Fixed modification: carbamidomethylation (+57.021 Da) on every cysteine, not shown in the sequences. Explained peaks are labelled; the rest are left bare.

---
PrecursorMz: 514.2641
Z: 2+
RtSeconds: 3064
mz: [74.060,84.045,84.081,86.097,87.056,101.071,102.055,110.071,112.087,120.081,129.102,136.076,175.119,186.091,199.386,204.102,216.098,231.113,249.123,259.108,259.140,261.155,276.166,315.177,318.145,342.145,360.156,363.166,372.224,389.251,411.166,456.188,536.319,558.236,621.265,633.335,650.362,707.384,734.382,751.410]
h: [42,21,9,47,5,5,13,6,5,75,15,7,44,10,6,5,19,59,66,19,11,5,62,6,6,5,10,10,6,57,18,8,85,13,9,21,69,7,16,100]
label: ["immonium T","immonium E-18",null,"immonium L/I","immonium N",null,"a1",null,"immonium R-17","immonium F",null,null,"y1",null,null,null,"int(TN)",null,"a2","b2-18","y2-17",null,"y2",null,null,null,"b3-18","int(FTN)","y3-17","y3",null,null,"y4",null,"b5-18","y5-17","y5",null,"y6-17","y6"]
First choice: EFTNFLTR
Reliability: secure, 99%
Molecular formula: C47H70N12O14; Precursor mass error: +0.2 ppm; Cleavages seen: 6 of 7; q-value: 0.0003; Measured neutral mass: 1026.514 Da; Order not shown by the fragments: E1-F2

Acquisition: Taxon: Schistosoma mansoni. Sample conditions: material: esophageal fragment; time: adult, 45 days after mouse infection. Peptides were produced with trypsin as the protease.